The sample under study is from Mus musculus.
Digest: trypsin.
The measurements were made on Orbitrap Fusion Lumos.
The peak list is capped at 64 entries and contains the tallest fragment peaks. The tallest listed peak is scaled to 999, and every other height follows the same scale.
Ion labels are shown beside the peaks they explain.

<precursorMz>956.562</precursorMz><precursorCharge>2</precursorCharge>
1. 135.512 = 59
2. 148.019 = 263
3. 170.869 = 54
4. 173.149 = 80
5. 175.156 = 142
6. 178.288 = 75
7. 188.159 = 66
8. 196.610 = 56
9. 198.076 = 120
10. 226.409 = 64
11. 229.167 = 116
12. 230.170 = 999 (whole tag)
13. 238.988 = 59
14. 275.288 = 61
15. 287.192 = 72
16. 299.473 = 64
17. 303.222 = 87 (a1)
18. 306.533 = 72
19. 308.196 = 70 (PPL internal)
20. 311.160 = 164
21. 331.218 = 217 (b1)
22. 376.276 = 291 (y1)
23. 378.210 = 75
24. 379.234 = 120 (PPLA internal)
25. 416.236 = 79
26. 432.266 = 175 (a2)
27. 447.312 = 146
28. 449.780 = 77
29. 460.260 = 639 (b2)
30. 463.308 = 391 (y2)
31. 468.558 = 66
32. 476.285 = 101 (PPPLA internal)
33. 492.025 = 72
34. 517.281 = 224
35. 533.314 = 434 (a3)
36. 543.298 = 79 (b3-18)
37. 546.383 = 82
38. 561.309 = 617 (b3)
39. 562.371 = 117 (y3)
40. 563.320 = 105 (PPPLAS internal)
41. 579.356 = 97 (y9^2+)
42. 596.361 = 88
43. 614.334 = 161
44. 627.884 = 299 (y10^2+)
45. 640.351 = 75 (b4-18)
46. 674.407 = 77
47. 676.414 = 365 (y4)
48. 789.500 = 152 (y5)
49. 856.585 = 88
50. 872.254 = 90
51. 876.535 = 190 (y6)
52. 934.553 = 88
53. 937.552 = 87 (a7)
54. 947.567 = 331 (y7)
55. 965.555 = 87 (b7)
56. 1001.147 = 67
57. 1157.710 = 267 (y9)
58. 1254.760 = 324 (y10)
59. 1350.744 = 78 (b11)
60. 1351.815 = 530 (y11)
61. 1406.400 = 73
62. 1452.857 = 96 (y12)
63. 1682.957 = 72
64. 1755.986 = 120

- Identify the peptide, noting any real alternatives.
  [TMT6plex]-TETPPPLASLNVSK[TMT6plex]
How sure: almost certain, 99%

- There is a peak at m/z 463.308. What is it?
  The peak at m/z 463.308 is assigned to y2, which represents the last 2 residues (SK), charge 1+.

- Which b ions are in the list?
  b1, b2, b3, b7 and b11.

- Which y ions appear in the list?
  y1, y2, y3, y4, y5, y6, y7, y9, y10, y11 and y12.

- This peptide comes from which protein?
  Protein LSM12 (Lsm12, Q9D0R8), residues 73 to 86.